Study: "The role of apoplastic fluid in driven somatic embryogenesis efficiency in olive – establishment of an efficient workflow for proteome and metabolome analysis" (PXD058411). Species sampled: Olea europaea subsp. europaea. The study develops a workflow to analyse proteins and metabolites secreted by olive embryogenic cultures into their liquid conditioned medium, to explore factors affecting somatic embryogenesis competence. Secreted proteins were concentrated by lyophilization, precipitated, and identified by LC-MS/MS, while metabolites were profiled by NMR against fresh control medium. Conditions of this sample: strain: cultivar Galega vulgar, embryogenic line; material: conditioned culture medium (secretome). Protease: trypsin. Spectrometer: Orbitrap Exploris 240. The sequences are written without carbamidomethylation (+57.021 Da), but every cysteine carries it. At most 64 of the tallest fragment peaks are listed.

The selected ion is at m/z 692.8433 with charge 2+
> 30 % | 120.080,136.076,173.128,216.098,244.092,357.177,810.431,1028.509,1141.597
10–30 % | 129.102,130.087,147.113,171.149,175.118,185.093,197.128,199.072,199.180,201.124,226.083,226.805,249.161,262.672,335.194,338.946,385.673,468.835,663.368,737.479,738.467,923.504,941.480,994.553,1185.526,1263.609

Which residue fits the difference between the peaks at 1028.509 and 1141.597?
The gap equals 113.088 and corresponds to leucine or isoleucine (L/I), which has a residue mass of 113.084.

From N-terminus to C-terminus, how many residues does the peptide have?
A total of 12 residues.

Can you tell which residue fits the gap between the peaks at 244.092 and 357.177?
The spacing comes out at 113.085. That corresponds to leucine or isoleucine (L/I), residue mass 113.084.

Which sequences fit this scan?
NELSMFSQLSTK (0.99)

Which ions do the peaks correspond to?
120.08 [immonium F], 129.10 [y1-H2O], 130.09 [y1-NH3], 147.11 [y1], 173.13 [internal LS-CO], 201.12 [internal LS], 216.10 [a2], 226.08 [b2-H2O], 244.09 [b2], 335.19 [y3], 357.18 [b3], 663.37 [y6], 810.43 [y7], 941.48 [y8], 1028.51 [y9], 1141.60 [y10]

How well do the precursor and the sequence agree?
The m/z should be 692.8425 in theory, so the error is +1.2 ppm.

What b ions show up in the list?
b2 and b3.

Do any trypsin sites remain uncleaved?
Count: 0.

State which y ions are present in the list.
y1, y3, y6, y7, y8, y9 and y10.